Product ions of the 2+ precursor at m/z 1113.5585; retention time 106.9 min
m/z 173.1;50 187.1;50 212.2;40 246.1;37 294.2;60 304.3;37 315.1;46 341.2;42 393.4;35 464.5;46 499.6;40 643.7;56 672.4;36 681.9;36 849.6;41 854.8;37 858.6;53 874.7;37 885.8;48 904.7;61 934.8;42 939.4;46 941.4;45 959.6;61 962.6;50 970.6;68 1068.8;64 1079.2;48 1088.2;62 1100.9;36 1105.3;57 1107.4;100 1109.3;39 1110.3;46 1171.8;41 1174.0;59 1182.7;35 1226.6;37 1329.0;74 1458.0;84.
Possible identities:
- ATGEPLTVEFLEFQNVFER (90%)
Mods: none; Molecular formula: C102H152N24O32; Monoisotopic mass: 2225.1004 Da; Precursor mass error: +0.9 ppm; Cleavages seen: 6 of 18; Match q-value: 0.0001; Measured neutral mass: 2225.102 Da; Order not fixed by the main ion series: A1-T2, G3-E4, P5-V8, F10-L11, E12-F17, E18-R19
Explained peaks: y2 (304.3); y8 (1068.8); y10 (1329.0); y11 (1458.0); y15^2+ (934.8); b2 (173.1)

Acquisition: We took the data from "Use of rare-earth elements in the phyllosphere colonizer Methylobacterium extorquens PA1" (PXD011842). In terms of species, the sample is from Methylorubrum extorquens PA1. Recorded for this sample: strain: PA1; material: bacterial cells. Enzymatic digestion was performed using trypsin. The peptide ions were fragmented by HCD; the mass spectrometer was Orbitrap Fusion. MS2 resolution: low (0.5 m/z tolerance).